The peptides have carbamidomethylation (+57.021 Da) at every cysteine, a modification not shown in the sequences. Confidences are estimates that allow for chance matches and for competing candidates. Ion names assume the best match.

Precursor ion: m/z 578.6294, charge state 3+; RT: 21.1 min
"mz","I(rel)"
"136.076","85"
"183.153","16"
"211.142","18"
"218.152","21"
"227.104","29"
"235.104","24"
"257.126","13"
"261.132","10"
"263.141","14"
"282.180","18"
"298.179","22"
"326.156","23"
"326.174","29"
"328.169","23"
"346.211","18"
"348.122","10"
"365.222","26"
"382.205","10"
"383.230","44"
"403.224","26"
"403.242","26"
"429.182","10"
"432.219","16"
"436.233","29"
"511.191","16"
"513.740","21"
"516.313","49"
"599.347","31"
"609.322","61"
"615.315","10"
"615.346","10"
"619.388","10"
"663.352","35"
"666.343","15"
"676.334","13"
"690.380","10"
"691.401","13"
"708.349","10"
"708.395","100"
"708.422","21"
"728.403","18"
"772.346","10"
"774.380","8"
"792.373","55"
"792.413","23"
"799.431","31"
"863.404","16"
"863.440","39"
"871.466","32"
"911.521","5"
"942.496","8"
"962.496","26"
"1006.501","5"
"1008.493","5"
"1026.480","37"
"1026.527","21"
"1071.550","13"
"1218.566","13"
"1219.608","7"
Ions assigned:
ion	m/z
y2	218.152
y3	346.211
y4	403.224
y5	516.313
y6	663.352
y8	863.440
y8++	432.219
y9	1026.480
y9++	513.740
y12++	676.334
b2	211.142
b3	282.180
b4	383.230
b6	609.322
b7	708.395
b8	871.466
b9	942.496
b10	1071.550
b11	1218.566
y7-H2O	774.380
y8-CH4SO	799.431
y9-CH4SO	962.496
y9-H2O	1008.493
b4-H2O	365.222
b7-H2O	690.380
a2	183.153
PE internal	227.104
GQA internal	257.126
VY internal	263.141
PEV internal	326.174
AEM(ox) internal	348.122
imm(Y)	136.076
Best match: PIATPEVYAEM(ox)LGQAK
Confidence: 99%
Modifications: oxidation on M11
Precursor mass error: -2.4 ppm
Bonds covered: 12 of 15
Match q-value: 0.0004
Order not shown by the fragments: P1-I2, P5-E6, A15-K16

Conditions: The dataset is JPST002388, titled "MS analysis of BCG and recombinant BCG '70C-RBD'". The sample: organism: Mycobacterium bovis BCG; medium: Sauton medium; extract: SDS-PAGE gel band, in-gel trypsin digest. Digestion protease: trypsin. Acquisition was done on TripleTOF 5600.